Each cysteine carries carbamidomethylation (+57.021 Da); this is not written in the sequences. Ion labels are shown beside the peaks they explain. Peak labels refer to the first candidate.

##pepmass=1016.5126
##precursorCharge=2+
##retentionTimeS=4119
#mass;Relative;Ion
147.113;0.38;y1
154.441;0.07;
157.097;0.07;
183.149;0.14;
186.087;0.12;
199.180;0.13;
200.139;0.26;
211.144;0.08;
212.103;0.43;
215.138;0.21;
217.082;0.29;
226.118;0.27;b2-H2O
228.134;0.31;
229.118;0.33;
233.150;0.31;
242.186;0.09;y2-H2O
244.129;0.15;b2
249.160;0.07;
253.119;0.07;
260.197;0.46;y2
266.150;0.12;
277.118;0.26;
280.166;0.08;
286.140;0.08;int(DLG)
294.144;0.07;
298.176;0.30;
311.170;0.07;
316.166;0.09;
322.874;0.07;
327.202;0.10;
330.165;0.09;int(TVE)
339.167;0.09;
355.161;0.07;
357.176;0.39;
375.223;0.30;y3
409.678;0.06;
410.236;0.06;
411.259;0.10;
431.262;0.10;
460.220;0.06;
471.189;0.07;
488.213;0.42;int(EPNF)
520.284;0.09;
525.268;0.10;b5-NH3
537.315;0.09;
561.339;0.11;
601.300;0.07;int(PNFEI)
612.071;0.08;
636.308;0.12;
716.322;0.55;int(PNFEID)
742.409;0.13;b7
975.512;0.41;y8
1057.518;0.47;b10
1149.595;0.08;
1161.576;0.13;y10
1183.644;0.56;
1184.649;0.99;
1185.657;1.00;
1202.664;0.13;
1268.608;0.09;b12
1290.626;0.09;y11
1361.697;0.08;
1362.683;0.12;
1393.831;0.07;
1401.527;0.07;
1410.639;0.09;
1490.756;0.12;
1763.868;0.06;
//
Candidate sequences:
1. KDLGQTVEGEPNFEIDIK [almost certain, 99%]
Formula: C89H142N22O32
Intensity explained: 33%
Backbone bonds with an ion: 8 of 17
From protein: T-complex protein 1 subunit gamma (CCT3, P39077)
Residues: 184-201
Species: Saccharomyces cerevisiae
Residues whose order the peaks leave open: K1-D2, L3-V7, G9-E10, P11-N12, F13-I15

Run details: The sample analysed here came from Saccharomyces cerevisiae. Experimental condition: medium: YPD. The protease here was trypsin. Acquired on Q Exactive HF.